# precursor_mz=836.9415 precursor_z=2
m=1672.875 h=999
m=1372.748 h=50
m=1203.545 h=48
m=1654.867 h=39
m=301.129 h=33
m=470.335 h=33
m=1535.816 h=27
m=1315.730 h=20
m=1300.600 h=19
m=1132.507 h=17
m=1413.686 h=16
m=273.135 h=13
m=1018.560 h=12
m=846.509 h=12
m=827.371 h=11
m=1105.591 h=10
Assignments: a2 at 273.135; b2 at 301.129; y4 at 470.335; b8 at 827.371; y8 at 846.509; y10 at 1018.560; y11 at 1105.591; b11 at 1132.507; b12 at 1203.545; b13 at 1300.600; y13 at 1315.730; y14 at 1372.748; b14 at 1413.686; y15 at 1535.816; prec at 1672.875
Match: HYGPLSGDTFGAPIIK [very high, 99%]
PTMs: none
Explained intensity: 97%
Precursor neutral mass: 1671.868 Da
Order not shown by the fragments: P4-L5, G7-D8, T9-G11, I15-K16

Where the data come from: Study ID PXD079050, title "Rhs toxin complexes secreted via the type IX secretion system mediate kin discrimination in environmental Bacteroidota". Taxonomy: Chryseobacterium nematophagum. The sample: material: culture supernatant (secreted proteins); genotype: wild type; time: overnight culture; extract: TCA precipitation. The peptides result from digestion with trypsin. Measured on timsTOF HT.